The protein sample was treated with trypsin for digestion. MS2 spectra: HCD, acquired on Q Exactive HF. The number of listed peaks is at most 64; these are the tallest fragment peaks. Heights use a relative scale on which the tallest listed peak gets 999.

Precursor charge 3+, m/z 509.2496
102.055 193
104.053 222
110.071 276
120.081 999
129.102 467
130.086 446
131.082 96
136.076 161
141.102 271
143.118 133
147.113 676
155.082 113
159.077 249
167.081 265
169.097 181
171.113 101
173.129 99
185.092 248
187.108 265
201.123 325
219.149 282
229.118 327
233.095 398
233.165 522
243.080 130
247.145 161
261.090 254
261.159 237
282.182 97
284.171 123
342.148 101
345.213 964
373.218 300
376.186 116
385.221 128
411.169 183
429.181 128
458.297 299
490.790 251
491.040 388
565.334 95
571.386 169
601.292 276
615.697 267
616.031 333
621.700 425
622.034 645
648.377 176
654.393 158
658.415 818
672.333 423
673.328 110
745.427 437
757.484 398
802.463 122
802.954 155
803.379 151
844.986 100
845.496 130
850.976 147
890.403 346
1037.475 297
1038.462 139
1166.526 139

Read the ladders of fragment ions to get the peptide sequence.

Since the precursor at m/z 509.2496 has charge 3+, its neutral mass is 1524.727 Da.

y series, C-terminal end first, starting from the mass of water plus a proton (19.018):
y1 147.113: +128.095 = K
y2 284.171: +137.058 = H
y3 385.221: +101.050 = T
y5 601.292: +216.071 = tentatively D + T, or E + S, order unknown
y6 672.333: +71.041 = A
y7 803.379: +131.046 = M
y8 890.403: +87.024 = S
y9 1037.475: +147.072 = F
y10 1166.526: +129.051 = E
Delta mass, final y ion to intact peptide (MH+): 359.21 = an unresolved gap

So far the sequence reads [359.21]EFSMA[216.071]THK, with masses in place of the unread parts.

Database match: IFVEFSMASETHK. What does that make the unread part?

359.21: IFV, 359.221 by calculation
216.071: SE, 216.075 by calculation
Its calculated mass is 1524.728 Da, and the precursor gives 1524.727.

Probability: 99%
Fragment assignments:
  102.055 imm E
  104.053 imm M
  110.071 imm H
  120.081 imm F
  129.102 y1-H2O
  130.086 y1-NH3
  147.113 y1
  233.165 a2
  261.159 b2
  284.171 y2
  376.186 internal FVE
  385.221 y3
  601.292 y5
  672.333 y6
  803.379 y7
  890.403 y8
  1037.475 y9
  1166.526 y10